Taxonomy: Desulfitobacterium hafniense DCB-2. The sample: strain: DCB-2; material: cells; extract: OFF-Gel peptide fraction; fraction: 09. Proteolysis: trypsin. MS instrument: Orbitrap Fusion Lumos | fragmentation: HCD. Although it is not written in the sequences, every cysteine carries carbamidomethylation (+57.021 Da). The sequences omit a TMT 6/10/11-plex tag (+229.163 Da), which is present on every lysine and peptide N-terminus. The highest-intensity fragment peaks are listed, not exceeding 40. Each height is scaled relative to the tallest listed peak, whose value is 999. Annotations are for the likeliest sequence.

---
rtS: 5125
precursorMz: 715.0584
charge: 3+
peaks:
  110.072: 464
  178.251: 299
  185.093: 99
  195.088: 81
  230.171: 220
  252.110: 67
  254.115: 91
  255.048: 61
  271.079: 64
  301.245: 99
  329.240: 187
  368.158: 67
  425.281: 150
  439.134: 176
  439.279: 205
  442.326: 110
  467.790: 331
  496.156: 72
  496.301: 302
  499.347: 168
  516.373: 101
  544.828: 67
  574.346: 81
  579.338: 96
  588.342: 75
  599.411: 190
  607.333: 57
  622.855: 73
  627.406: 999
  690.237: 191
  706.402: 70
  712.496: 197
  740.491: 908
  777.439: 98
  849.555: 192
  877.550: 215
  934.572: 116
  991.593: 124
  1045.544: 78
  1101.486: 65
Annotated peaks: 1045.544 -> y_12, 607.333 -> b_3, 706.402 -> b_4, 777.439 -> b_5, 579.338 -> a_3, 110.072 -> immonium H, 230.171 -> whole tag
Ranked matches:
1. YDVVALAHGGGTTGQAGALR, probability 60%
2. other, probability 40%
Precursor neutral mass: 2142.153 Da